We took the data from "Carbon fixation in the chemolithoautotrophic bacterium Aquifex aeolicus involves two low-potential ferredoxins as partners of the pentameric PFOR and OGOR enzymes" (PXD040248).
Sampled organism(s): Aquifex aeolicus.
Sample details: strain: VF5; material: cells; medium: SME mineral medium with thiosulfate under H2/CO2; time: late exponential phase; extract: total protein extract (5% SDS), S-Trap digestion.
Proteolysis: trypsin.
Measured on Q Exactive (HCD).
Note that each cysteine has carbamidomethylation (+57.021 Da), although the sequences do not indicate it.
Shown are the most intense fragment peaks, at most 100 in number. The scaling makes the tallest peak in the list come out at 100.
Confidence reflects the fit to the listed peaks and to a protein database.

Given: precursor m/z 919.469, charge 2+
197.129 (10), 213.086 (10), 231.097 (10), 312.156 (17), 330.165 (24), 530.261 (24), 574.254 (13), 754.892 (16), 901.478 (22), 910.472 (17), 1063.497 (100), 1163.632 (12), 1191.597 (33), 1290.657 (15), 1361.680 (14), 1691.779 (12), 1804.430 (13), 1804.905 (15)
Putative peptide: ETVFAVKPTLSEEEMK
Match probability: 90%
Other possibilities: none
Modifications: none
Monoisotopic mass: 1836.9179 Da
Cleavages seen: 5 of 15
Organism: Aquifex aeolicus
Measured neutral mass: 1836.923 Da
Specificity: one end was not made by the enzyme
Labelled peaks:
213.086,b2-H2O
231.097,b2
312.156,b3-H2O
330.165,b3
530.261,b5-H2O
754.892,y13++
1063.497,y9
1191.597,y10
1290.657,y11